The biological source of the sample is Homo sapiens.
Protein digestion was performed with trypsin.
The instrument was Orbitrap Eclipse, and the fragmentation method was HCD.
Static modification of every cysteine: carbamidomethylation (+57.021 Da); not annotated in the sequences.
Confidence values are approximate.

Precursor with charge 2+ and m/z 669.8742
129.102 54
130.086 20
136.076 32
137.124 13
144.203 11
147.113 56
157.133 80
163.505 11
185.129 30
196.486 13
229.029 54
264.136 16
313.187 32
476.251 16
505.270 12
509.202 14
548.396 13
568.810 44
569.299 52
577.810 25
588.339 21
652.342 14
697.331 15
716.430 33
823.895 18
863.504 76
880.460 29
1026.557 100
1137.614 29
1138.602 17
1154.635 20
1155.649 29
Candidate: ALQYLKIM(+15.99)AGSK
Assignment confidence: fairly confident
Runners-up: none
Formula: C60H103N15O17S; Matched intensity: 62%; From protein: RISC-loading complex subunit TARBP2 (TARBP2, Q15633); Protein positions: 355-366
Marked peaks: {"129.102": "y1-H2O+", "130.086": "y1-NH3+", "136.076": "immonium Y", "147.113": "y1+", "157.133": "a2+", "185.129": "b2+", "313.187": "b3+", "476.251": "b4+", "505.270": "y9-NH3++", "568.810": "y10-H2O++", "569.299": "y10-NH3++", "863.504": "y8+", "1026.557": "y9+", "1154.635": "y10+"}